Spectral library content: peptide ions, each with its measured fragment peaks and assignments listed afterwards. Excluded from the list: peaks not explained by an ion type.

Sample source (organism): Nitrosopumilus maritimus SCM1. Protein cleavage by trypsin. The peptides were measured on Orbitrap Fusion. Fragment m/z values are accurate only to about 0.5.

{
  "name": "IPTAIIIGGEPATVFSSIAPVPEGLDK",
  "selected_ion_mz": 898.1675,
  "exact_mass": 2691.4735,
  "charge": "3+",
  "mz": [658.4, 854.5, 925.6, 965.6, 658.9, 855.5, 609.4, 926.5, 722.5, 966.6, 496.3, 608.8, 1212.6, 1038.6, 1234.7, 617.8, 1125.7, 1333.8, 1334.8, 741.3, 779.5, 1359.7, 667.4, 1235.7, 383.3, 1039.6, 1213.7],
  "intensity": [999, 803, 512, 419, 361, 340, 268, 221, 210, 155, 146, 141, 126, 118, 111, 104, 92, 84, 78, 77, 77, 77, 71, 70, 69, 68, 59],
  "label": ["y6", "y8", "y9", "b10", "b14-H2O²⁺", "y8 13C", "b6", "y9 13C", "b7", "b10 13C", "b5", "b13-H2O²⁺", "y12", "y10", "b13", "b13²⁺", "y11", "b14", "b14 13C", "b15²⁺", "b8", "y13", "b14²⁺", "b13 13C", "b4", "y10 13C", "y12 13C"]
}
P(correct): 99%

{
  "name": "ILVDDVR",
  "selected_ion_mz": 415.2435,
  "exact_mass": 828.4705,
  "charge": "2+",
  "mz": [274.2, 603.4, 199.2, 716.4, 604.3, 227.2, 175.1, 389.3, 504.3, 717.4],
  "intensity": [999, 919, 613, 356, 330, 259, 240, 234, 204, 128],
  "label": ["y2", "y5", "a2", "y6", "y5 13C", "b2", "y1", "y3", "y4", "y6 13C"]
}
P(correct): 99%

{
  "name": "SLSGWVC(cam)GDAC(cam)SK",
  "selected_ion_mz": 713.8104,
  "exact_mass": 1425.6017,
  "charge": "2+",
  "mz": [797.4, 896.5, 173.2, 637.3, 897.4, 1226.5, 798.3, 201.2, 159.1, 1139.5, 465.3, 1082.5, 1227.5, 503.3, 1140.6, 394.2, 327.2, 513.3, 1083.5, 531.2, 288.2, 638.4, 234.1, 780.3, 345.2, 630.3],
  "intensity": [999, 818, 528, 371, 369, 356, 330, 281, 229, 203, 188, 145, 145, 144, 134, 132, 123, 109, 99, 93, 84, 75, 69, 59, 58, 49],
  "label": ["y7", "y8", "a2", "y6", "y8 13C", "y11", "y7 13C", "b2", "W immonium", "y10", "y4", "y9", "y11 13C", "a5", "y10 13C", "y3", "b4-H2O", "b5-H2O", "y9 13C", "b5", "b3", "y6 13C", "y2", "y7-NH3", "b4", "b6"]
}
P(correct): 99%

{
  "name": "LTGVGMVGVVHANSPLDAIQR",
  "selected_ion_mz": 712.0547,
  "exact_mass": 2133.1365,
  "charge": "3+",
  "mz": [882.5, 960.6, 187.2, 1084.6, 254.1, 1221.7, 215.2, 788.5, 611.3, 487.3, 1013.6, 738.9, 343.3, 812.5, 272.1, 1085.7, 1222.7, 899.5, 854.4, 1011.1, 932.1, 1320.7],
  "intensity": [999, 600, 391, 351, 350, 342, 311, 284, 271, 269, 254, 246, 241, 216, 213, 199, 169, 160, 156, 147, 138, 135],
  "label": ["y17²⁺", "y19²⁺", "a2", "y10", "b3-H2O", "y11", "b2", "y15²⁺", "y11²⁺", "y4", "y9", "y14²⁺", "a4", "y7", "b3", "y10 13C", "y11 13C", "y8", "y16²⁺", "y20²⁺", "y18²⁺", "y12"]
}
P(correct): 99%

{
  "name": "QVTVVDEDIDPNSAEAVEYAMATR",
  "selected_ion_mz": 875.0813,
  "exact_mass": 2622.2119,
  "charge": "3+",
  "mz": [841.4, 940.5, 1011.6, 712.4, 1140.6, 1114.6, 1012.6, 941.5, 478.3, 1115.6, 1141.6, 411.3, 410.3, 549.3, 1096.6, 886.5, 999.6, 1211.6, 510.3, 347.2, 428.3, 713.4, 276.3, 527.4, 755.4, 1298.6, 1509.7, 228.2, 868.4, 697.9],
  "intensity": [999, 781, 736, 733, 555, 503, 397, 392, 383, 358, 328, 306, 282, 280, 278, 259, 250, 247, 236, 209, 205, 196, 188, 187, 183, 176, 158, 152, 142, 137],
  "label": ["y7", "y8", "y9", "y6", "y10", "b10", "y9 13C", "y8 13C", "y4", "b10 13C", "y10 13C", "b4-NH3", "b4-H2O", "y5", "b10-H2O", "b8", "b9", "y11 or b11", "b5-NH3", "y3", "b4", "y6 13C", "y2", "b5", "y14²⁺", "y12", "y14", "b2", "b8-H2O", "b13-H2O²⁺ or y13-H2O²⁺"]
}
P(correct): 99%